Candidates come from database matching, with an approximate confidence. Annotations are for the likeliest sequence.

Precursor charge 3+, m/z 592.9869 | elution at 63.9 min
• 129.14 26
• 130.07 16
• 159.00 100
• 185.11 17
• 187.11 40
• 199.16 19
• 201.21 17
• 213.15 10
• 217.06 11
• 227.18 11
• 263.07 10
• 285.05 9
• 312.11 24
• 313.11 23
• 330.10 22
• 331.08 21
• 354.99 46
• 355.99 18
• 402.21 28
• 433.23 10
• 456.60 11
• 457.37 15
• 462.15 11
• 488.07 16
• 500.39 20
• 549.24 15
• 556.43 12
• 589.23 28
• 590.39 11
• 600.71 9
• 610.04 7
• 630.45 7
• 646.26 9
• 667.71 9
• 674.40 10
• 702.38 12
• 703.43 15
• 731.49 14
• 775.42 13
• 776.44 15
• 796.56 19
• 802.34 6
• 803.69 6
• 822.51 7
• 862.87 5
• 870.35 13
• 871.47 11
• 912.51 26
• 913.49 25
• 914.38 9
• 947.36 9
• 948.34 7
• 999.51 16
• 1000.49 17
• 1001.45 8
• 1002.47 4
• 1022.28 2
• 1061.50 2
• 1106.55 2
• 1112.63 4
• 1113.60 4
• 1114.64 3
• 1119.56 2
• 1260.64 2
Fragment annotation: 589.23 y5; 702.38 y6 +I; 912.51 y8 +PI; 456.60 y8^2; 999.51 y9 +S; 500.39 y9^2; 1112.63 y10 +L; 630.45 y11^2 +F; 731.49 y13^2 +DS; 488.07 y13^3; 187.11 b2 +SV; 433.23 b8^2; 129.14 y1-H2O; 159.00 a2; 590.39 y5 isotope
Ranked matches:
- SVEDSFLSPIISQARK	confident
Molecular formula: C78H129N21O26; Theoretical neutral mass: 1775.9418 Da; Share of listed intensity explained: 36%; Cleavages seen: 8 of 15; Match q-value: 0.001; Neutral mass: 1775.939 Da; Order taken from the database: S1-V2, D4-S5, P9-I10, S12-K16

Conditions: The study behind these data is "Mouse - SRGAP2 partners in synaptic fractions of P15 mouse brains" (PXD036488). Organism(s): Mus musculus. Peptides were generated by digestion with trypsin. Tandem mass spectra were obtained on Orbitrap Fusion by means of HCD fragmentation. The fragment scans are low resolution (about ±0.5 m/z).